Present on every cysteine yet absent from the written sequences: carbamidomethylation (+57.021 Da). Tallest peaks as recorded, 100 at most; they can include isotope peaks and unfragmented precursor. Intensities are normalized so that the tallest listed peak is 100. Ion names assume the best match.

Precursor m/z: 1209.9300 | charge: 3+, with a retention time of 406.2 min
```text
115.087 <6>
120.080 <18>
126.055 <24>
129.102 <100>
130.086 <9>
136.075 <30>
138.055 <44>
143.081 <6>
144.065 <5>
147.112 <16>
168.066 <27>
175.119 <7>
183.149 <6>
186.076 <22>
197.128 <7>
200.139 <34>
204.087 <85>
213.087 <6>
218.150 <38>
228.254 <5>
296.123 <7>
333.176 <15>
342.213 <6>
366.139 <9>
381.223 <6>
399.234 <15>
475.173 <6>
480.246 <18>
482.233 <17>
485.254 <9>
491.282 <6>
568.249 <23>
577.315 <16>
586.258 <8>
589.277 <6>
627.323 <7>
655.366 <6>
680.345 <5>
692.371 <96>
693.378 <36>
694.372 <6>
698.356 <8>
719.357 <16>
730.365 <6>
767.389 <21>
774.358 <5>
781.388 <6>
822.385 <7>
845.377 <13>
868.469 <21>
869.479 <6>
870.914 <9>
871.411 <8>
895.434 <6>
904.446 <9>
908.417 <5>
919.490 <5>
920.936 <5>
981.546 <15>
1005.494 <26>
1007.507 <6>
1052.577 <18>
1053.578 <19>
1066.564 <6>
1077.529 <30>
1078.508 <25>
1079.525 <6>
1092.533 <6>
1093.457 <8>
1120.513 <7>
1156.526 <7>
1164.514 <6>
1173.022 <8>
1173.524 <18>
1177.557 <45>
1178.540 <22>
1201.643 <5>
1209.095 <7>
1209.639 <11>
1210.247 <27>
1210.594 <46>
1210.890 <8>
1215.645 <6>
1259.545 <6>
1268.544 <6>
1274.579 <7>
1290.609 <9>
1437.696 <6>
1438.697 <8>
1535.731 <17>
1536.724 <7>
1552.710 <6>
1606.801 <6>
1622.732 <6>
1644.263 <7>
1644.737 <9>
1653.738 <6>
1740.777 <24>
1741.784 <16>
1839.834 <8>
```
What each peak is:
  147.112 y1+ +K
  218.150 y2+ +A
  333.176 y3+ +D
  480.246 y4+ +F
  767.389 y7+ +SSI
  904.446 y8+ +H
  1005.494 y9+ +T
  1120.513 y10+ +D
  1177.557 y11+ +G
  589.277 y11++
  1290.609 y12+ +L
  1437.696 y13+ +F
  719.357 y13++
  1552.710 y14+ +D
  1653.738 y15+ +T
  1740.777 y16+ +S
  870.914 y16++
  1839.834 y17+ +V
  1156.526 y21++
  143.081 b2+ +AA
  342.213 b4+ +AK
  399.234 b5+ +G
  627.323 b7+ +PM
  698.356 b8+ +A
  868.469 b10+ +GI
  981.546 b11+ +L
  491.282 b11++
  1052.577 b12+ +A
  1215.645 b13+ +Y
  129.102 y1-H2O+
  130.086 y1-NH3+
  200.139 y2-H2O+
  1535.731 y14-NH3+
  381.223 b5-H2O+
  680.345 b8-H2O+
  115.087 a2+
  120.080 F immonium
  136.075 Y immonium
  869.479 b10+ 13C
  871.411 y16++ 13C
  1053.578 b12+ 13C
  1438.697 y13+ 13C
  1536.724 y14-NH3+ 13C
  1741.784 y16+ 13C
Top candidate: AAAKGPMAGILAYTEDEVVSTDFLGDTHSSIFDAK
Posterior probability: 0.90
PTMs: none; Intensity explained: 45%; Bonds covered: 25 of 34; Observed mass: 3626.768 Da

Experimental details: Organism(s): Homo sapiens. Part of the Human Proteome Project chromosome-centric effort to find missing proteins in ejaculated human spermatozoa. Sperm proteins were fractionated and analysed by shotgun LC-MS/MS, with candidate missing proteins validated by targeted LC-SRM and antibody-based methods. Sample details: material: ejaculated spermatozoa. Peptides were generated by digestion with trypsin. Which fragmentation method? HCD.